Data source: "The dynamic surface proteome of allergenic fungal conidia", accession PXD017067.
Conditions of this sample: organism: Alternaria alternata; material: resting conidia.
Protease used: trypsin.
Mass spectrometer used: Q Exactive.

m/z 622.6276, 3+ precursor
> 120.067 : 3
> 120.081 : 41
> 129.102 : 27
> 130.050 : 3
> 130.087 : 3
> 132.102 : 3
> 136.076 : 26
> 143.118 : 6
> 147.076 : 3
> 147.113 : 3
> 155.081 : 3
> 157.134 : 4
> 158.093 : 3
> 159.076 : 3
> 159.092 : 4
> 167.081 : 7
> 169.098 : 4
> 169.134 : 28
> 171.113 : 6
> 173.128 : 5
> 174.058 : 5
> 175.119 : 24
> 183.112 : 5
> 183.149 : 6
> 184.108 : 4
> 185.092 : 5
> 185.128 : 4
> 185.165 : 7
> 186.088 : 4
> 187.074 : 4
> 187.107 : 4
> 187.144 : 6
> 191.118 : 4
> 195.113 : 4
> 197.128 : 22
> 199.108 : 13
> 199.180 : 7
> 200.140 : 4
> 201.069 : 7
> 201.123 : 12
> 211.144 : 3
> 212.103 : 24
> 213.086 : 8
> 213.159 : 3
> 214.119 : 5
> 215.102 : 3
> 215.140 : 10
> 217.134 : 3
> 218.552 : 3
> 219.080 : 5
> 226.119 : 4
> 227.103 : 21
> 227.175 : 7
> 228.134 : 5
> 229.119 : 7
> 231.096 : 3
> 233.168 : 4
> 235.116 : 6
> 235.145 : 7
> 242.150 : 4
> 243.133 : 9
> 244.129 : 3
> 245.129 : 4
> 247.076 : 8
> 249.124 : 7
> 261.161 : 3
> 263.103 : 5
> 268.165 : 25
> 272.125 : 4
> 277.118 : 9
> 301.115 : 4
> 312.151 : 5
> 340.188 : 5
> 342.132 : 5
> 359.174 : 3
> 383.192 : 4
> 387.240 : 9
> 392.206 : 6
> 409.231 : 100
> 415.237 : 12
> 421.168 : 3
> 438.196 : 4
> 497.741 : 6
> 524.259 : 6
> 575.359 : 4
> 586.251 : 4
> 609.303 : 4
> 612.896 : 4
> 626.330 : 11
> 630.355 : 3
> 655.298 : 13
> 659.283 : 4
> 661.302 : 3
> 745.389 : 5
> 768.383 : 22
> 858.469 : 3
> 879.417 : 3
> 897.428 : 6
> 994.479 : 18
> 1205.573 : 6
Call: MDPVAFPNPEIMDPHR
Est. probability: 99%
Monoisotopic mass: 1864.8600 Da; Matched intensity: 41%; Bond coverage: 9 of 15; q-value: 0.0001; Source protein: Heme peroxidase (CC77DRAFT_1067463, A0A177D4D2); Cleavage: one end was not made by the enzyme
Fragment ions:
mz,ion
175.12,y1
409.23,y3
524.26,y4
655.30,y5
768.38,y6
897.43,y7
994.48,y8
497.74,y8 2+
1205.57,y10
247.08,b2
661.30,b6
158.09,y1-NH3
392.21,y3-NH3
879.42,y7-H2O
219.08,a2
268.17,int PVA
340.19,int PEI
359.17,int FPN
383.19,int DPVA
415.24,int PVAF
438.20,int PNPE
586.25,int PEIMD
626.33,int PVAFPN
120.08,imm F